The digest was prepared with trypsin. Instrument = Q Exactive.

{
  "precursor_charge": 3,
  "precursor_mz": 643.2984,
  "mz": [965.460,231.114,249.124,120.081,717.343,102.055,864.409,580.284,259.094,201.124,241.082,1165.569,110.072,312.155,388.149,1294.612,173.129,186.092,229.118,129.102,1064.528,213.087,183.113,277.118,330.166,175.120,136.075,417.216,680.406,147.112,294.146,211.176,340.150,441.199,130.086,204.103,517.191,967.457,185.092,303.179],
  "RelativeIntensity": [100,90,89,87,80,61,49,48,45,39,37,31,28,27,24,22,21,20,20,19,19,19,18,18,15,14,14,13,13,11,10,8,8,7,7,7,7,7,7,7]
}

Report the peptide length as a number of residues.
15 amino acid residues.

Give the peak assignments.
y1 at 175.120, y2 at 303.179, y3 at 417.216, y4 at 580.284, y5 at 717.343, y6 at 864.409, y7 at 965.460, y8 at 1064.528, y9 at 1165.569, y10 at 1294.612, b2 at 277.118, b3-H2O at 388.149, b4-H2O at 517.191, a1 at 102.055, a2 at 249.124, int(TV-CO) at 173.129, int(TV-H2O) at 183.113, int(TV) at 201.124, int(EV) at 229.118, int(EE-H2O) at 241.082, int(EE) at 259.094, int(VET-H2O) at 312.155, int(VET) at 330.166, Imm-H at 110.072, Imm-F at 120.081, Imm-Y at 136.075

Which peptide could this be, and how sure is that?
{"EFEEVETVTFHYNQR": 0.99}

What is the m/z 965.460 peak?
The ion y7 gives the peak at m/z 965.460; it corresponds to the last 7 residues (TFHYNQR), charge 1+.

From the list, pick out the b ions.
b2.

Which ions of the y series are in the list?
y1, y2, y3, y4, y5, y6, y7, y8, y9 and y10.

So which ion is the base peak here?
m/z 965.460 is labelled y7, which refers to the last 7 residues (TFHYNQR), charge 1+.